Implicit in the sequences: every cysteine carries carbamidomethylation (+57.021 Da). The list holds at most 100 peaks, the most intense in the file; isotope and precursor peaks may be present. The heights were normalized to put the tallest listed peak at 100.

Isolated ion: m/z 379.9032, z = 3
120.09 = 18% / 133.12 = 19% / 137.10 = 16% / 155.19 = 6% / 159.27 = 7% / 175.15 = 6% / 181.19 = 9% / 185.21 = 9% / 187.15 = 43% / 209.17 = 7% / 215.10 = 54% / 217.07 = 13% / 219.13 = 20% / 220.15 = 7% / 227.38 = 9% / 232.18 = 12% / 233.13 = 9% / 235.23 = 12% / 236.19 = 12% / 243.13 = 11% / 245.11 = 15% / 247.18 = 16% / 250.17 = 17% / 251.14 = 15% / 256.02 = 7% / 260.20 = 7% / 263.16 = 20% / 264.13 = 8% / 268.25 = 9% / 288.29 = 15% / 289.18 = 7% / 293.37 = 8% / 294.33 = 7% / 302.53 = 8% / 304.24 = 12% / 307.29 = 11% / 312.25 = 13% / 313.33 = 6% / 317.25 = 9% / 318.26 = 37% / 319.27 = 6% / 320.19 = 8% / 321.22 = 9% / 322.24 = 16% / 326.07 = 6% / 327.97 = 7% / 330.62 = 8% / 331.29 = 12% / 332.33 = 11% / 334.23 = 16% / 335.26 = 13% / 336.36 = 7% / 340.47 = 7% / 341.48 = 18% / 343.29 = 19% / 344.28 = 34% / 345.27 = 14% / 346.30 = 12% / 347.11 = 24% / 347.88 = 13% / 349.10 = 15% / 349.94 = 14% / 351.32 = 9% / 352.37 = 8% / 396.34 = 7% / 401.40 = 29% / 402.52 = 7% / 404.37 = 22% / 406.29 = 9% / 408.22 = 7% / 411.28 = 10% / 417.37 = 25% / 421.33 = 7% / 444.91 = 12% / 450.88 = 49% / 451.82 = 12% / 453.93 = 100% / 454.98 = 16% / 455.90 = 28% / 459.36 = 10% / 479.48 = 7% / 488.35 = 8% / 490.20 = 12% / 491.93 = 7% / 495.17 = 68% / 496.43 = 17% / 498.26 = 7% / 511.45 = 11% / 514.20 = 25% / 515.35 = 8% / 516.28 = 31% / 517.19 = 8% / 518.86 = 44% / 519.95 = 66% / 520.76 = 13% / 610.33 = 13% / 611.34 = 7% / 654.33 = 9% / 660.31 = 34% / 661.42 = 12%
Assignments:
* 120.09 = Imm-F
* 159.27 = Imm-W
* 181.19 = y1+
* 232.18 = b2+
* 268.25 = b5++
* 318.26 = y2+
* 331.29 = b3+
* 404.37 = y6++
* 417.37 = y3+
* 453.93 = y7++
* 479.48 = b8++
* 519.95 = y8++
* 660.31 = y5+
* 661.42 = y5+ isotope
Peptide call: VK[+4.0251]VFGWVHR[+6.0201]
Probability correct: 99%
Calculated mass: 1136.6852 Da
Matched intensity: 23%
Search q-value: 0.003
Source protein: Asparagine--tRNA ligase, cytoplasmic (NARS1, O43776)
Residues: 128-136
Observed mass: 1136.688 Da

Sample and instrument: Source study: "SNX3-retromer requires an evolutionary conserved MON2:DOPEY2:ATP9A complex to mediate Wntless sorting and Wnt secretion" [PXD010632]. Organism(s): Homo sapiens. Digestion enzyme: trypsin. Precursors were fragmented using CID; instrument: LTQ Orbitrap Velos. Fragment masses are of low resolution, good to about 0.5 m/z.